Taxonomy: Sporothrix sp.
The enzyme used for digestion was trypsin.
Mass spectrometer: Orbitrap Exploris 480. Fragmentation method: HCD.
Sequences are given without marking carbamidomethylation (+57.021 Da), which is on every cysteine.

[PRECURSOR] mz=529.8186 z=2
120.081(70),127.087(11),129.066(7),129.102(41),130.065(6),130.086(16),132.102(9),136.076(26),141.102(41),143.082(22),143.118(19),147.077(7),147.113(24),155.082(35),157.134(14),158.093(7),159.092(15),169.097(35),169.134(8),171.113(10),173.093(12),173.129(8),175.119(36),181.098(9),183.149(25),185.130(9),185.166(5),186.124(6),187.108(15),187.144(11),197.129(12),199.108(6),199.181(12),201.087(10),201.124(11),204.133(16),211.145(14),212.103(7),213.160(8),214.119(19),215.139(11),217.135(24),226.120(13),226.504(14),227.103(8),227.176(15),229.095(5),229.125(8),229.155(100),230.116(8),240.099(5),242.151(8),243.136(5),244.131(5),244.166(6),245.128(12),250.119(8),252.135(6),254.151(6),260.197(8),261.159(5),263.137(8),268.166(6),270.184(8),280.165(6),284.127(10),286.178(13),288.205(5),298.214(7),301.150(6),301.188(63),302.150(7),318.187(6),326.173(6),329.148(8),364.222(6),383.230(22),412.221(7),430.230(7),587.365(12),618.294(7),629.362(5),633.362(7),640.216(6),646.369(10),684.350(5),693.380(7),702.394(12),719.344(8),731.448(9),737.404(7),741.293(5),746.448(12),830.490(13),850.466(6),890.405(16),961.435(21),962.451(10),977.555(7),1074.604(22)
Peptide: AAAVILEMIK, 0.90
PTMs: none; Calculated monoisotopic mass: 1057.6206 Da; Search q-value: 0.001; Precursor neutral mass: 1057.623 Da; Order not shown by the fragments: L6-M8
Peak annotations: 147.113 is y(1); 260.197 is y(2); 633.362 is y(5); 746.448 is y(6); 143.082 is b(2); 214.119 is b(3); 129.102 is y(1)-H2O; 130.086 is y(1)-NH3; 186.124 is a(3)